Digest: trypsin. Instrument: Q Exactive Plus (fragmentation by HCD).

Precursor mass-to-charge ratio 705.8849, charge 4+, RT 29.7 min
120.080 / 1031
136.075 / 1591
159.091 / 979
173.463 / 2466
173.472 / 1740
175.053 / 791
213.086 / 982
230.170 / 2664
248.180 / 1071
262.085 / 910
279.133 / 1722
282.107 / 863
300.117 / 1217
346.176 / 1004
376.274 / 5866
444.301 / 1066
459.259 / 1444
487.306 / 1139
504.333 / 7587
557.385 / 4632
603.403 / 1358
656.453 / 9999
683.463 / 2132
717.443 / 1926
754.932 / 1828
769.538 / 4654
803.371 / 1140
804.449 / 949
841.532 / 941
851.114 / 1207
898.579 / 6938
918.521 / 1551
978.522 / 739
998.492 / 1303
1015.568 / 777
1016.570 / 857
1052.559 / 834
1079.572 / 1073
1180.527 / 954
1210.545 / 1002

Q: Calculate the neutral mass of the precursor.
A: First m/z − 1.00728, then × 4: 2819.510 Da.

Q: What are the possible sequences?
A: {"[TMT6plex]-TILVIEPDSLANM[Oxidation]VTNM[Oxidation]NVQK[TMT6plex]": "almost certain, 99%"}

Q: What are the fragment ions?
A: 376.274 is y1; 504.333 is y2; 603.403 is y3; 717.443 is y4; 978.522 is y6; 1079.572 is y7; 444.301 is b2; 557.385 is b3; 656.453 is b4; 769.538 is b5; 898.579 is b6; 487.306 is y2-17; 1015.568 is y7-64; 213.086 is int. PD; 262.085 is int. NM[Oxidation]; 282.107 is int. PDS-18; 300.117 is int. PDS; 230.170 is intact tag; 1016.570 is y7-64 iso1

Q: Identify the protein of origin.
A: Glucanase (CTHT_0050750, G0SD43, Chaetomium thermophilum), residues 245 to 265.

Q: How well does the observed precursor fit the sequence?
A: With a calculated m/z of 705.8867, the error comes to -2.6 ppm.

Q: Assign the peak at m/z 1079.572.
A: The ion observed at m/z 1079.572 is y7. It represents the last 7 residues (TNMNVQK), charge 1+.

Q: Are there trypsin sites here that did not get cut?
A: Zero.